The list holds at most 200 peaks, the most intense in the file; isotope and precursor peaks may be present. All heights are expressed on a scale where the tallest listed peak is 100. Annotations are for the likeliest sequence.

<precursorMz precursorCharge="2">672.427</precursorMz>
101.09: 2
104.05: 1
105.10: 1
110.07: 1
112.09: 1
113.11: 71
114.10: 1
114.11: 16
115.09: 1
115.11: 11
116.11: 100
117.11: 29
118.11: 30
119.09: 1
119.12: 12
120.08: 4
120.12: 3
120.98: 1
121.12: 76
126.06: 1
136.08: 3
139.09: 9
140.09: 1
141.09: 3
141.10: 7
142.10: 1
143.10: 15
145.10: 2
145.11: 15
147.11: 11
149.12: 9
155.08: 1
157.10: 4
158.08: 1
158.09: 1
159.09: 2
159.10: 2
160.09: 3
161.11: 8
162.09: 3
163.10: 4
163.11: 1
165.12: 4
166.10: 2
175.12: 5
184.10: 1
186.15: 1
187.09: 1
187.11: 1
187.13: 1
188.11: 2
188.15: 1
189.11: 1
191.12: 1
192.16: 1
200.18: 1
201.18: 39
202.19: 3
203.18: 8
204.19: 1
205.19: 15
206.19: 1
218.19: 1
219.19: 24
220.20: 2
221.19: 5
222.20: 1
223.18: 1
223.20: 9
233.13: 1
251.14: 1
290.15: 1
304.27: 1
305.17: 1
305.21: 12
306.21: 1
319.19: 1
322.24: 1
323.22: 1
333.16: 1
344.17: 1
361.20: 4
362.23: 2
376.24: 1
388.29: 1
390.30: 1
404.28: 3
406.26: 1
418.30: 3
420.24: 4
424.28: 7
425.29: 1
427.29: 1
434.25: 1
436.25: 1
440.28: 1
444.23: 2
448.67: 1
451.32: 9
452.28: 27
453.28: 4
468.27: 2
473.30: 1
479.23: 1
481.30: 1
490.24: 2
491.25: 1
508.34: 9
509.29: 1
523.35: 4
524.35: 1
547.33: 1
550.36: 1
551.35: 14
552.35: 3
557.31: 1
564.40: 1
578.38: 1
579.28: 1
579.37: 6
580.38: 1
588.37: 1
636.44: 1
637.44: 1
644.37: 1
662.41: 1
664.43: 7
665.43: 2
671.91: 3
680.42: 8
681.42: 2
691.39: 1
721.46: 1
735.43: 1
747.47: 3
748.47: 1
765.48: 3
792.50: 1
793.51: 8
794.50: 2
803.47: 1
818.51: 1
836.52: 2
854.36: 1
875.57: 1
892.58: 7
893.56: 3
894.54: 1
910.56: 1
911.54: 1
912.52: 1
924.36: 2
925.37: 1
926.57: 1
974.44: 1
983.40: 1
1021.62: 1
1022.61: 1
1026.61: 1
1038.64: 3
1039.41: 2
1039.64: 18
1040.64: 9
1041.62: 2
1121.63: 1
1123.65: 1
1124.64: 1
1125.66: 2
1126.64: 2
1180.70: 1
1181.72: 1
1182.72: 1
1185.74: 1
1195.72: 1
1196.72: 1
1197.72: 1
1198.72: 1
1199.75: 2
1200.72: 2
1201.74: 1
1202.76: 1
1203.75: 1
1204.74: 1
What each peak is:
451.32 → y1 +K[iTRAQ8plex]
508.34 → y2 +G
579.37 → y3 +A
680.42 → y4 +T
793.51 → y5 +L
892.58 → y6 +V
452.28 → b1 +[iTRAQ8plex]-F
551.35 → b2 +V
664.43 → b3 +L
765.48 → b4 +T
836.52 → b5 +A
662.41 → y4-H2O
747.47 → b4-H2O
818.51 → b5-H2O
424.28 → a1
523.35 → a2
636.44 → a3
305.21 → cleaved tag
113.11 → reporter
114.10 → reporter
114.11 → reporter
115.11 → reporter
116.11 → reporter
117.11 → reporter
118.11 → reporter
119.12 → reporter
120.12 → reporter
121.12 → reporter
306.21 → cleaved tag 13C
425.29 → a1 13C
453.28 → b1 13C
552.35 → b2 13C
580.38 → y3 13C
637.44 → a3 13C
748.47 → b4-H2O 13C
794.50 → y5 13C
Shortlist:
#1 [iTRAQ8plex]-FVLTAGK[iTRAQ8plex], probability 0.99
PTMs: an iTRAQ 8-plex tag on the N-terminus and an iTRAQ 8-plex tag on K7 | Elemental formula: C49[13C]14H106N14[15N]2O15 | Intensity explained: 58% | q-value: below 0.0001

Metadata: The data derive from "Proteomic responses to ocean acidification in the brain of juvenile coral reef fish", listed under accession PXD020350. Material from Acanthochromis polyacanthus was analysed. Experimental condition: material: whole brain; time: juvenile, 5 weeks old; extract: protein, tryptic peptides, SCX fractionated; mixed channels: control and elevated CO2 (short-term, long-term, inter-generational) for sensitive and tolerant parental phenotypes. Digestion was done with trypsin. The mass spectrometer used for acquisition was Q Exactive HF.